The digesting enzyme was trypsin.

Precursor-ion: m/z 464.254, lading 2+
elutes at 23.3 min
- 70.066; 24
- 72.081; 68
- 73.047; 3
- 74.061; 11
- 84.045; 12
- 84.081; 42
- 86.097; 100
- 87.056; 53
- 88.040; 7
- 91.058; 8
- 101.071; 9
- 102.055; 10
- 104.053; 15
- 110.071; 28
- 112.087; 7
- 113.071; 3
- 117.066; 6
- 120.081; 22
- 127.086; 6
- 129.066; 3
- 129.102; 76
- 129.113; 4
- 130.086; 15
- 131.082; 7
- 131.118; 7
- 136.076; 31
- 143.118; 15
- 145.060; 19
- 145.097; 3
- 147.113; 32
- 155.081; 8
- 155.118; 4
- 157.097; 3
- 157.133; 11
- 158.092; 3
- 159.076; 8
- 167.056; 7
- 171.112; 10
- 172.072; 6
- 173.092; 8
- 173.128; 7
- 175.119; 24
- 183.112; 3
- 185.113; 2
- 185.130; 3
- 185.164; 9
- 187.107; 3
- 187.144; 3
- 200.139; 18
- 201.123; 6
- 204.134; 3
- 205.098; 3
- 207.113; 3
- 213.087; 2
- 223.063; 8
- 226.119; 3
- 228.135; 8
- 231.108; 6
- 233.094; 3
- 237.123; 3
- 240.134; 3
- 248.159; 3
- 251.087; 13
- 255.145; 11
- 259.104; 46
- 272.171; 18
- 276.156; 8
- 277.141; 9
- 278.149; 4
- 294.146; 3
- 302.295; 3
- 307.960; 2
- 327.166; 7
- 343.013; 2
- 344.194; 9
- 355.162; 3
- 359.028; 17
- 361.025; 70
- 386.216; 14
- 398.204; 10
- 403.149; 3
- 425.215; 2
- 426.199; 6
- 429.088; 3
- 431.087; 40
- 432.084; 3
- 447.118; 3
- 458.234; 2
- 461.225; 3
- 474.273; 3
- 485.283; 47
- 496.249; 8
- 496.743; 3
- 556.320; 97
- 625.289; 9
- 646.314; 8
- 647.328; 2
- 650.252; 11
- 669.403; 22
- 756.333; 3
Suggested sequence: SGNIAVNPR
Probability: 0.99
Other possibilities: nothing close
PTMs: none | Calculated mass: 926.4934 Da | Observed mass: 926.493 Da | Order taken from the database: S1-G2
Identified fragments:
70.066 imm(P)
72.081 imm(V)
86.097 imm(L/I)
87.056 imm(N)
112.087 imm(R-NH3)
117.066 a2
129.113 imm(R)
145.060 b2
158.092 y1-NH3
175.119 y1
231.108 a3
255.145 y2-NH3
259.104 b3
272.171 y2
355.162 b4-NH3
386.216 y3
425.215 b5-H2O
426.199 b5-NH3
485.283 y4
556.320 y5
669.403 y6